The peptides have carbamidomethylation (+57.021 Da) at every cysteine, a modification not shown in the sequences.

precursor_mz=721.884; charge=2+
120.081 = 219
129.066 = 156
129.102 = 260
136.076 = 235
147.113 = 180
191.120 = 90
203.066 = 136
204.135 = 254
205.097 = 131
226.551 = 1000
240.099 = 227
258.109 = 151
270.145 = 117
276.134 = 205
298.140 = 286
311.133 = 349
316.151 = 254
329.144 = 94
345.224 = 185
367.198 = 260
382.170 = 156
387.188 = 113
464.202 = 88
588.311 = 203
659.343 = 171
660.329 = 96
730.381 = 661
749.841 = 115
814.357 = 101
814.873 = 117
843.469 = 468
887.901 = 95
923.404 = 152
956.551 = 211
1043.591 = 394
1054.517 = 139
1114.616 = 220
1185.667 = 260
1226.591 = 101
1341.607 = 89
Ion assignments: {"345.224": "y3 +GLR", "588.311": "y6 +GAD", "659.343": "y7 +A", "730.381": "y8 +A", "843.469": "y9 +I", "956.551": "y10 +L", "1043.591": "y11 +S", "1114.616": "y12 +A", "1185.667": "y13 +A", "258.109": "b2 +EQ", "329.144": "b3 +A", "240.099": "b2-H2O", "311.133": "b3-H2O", "382.170": "b4-H2O", "129.066": "int. AG"}
Best hit: EQAASLIAAGADGLR (confident, 99%)
Mods: none
Calculated monoisotopic mass: 1441.7525 Da
Matched intensity: 45%
Bond coverage: 9 of 14
Measured neutral mass: 1441.753 Da
Residues the ladder does not order: E1-Q2, G10-D12, G13-R15

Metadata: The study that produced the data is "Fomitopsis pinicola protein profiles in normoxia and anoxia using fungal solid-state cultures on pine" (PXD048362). The sample derives from Fomitopsis pinicola. Proteolytic enzyme: trypsin. Analysis was carried out on Orbitrap Exploris 480.